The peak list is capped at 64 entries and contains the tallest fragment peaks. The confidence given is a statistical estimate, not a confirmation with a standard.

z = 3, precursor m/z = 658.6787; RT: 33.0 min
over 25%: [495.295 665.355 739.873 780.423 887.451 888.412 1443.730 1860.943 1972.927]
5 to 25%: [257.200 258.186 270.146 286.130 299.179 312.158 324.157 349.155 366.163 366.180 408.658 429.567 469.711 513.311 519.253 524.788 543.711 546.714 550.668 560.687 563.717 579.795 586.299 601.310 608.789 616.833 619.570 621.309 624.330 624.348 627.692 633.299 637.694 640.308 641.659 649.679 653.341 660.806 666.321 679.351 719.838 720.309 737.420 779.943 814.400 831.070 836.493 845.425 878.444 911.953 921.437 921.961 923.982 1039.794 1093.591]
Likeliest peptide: LSSELN(+0.98)HVQEVLEGYKK 95%
Modified residues: deamidation on N6; Chemical formula: C87H140N22O30; Mass error: +1.9 ppm; Share of listed intensity explained: 32%; Backbone bonds with an ion: 8 of 16; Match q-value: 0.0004; Measured neutral mass: 1973.014 Da
Matched peaks:
257.200  y2-H2O
258.186  y2-NH3
270.146  b3-H2O
366.180  int LN(+0.98)H
495.295  y4
624.330  y5
665.355  y11++
737.420  y6
836.493  y7
878.444  y15-H2O++
887.451  y15++
921.961  y16-H2O++
1093.591  y9
1860.943  y16

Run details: The biological material was derived from Caulobacter vibrioides NA1000. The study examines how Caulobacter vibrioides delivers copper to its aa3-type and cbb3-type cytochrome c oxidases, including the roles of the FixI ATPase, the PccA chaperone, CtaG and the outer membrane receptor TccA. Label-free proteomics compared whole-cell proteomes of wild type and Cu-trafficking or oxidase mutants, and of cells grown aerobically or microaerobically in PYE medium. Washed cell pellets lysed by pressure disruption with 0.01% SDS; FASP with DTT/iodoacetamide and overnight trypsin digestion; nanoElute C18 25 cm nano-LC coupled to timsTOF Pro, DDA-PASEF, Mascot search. Sample details: strain: NA1000; material: whole cells. Peptides were generated by digestion with trypsin. What were the spectra measured on? timsTOF Pro.